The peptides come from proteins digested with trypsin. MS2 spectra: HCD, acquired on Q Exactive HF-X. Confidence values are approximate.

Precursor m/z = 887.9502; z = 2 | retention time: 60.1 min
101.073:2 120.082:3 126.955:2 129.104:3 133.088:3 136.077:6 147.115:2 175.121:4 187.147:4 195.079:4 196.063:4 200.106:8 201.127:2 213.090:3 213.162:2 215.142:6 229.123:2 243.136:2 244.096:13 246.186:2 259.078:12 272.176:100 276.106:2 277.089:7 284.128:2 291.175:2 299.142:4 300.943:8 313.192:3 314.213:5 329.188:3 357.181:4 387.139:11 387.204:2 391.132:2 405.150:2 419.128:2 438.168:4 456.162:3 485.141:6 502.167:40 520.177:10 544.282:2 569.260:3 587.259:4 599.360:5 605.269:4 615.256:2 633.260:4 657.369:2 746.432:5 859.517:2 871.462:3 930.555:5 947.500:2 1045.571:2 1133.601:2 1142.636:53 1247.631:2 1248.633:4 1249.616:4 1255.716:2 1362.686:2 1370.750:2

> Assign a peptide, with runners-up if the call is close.
EM(ox)QDIPDALFIVDPR
Estimated probability: 99%

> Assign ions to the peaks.
175.121	y1
272.176	y2
387.204	y3
599.360	y5
746.432	y6
859.517	y7
930.555	y8
1045.571	y9
1142.636	y10
1255.716	y11
1370.750	y12
277.089	b2
405.150	b3
520.177	b4
633.260	b5
213.090	b2-CH4SO
259.078	b2-H2O
387.139	b3-H2O
502.167	b4-H2O
569.260	b5-CH4SO
615.256	b5-H2O
605.269	a5
201.127	int. DI-CO
213.162	int. IV
229.123	int. DI
244.096	int. QD
276.106	int. M(ox)Q
284.128	int. PDA
357.181	int. QDI
391.132	int. M(ox)QD
544.282	int. PDALF
657.369	int. PDALFI
101.073	imm Q
120.082	imm F

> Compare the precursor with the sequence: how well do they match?
Calculated m/z: 887.9376; error: +14.1 ppm.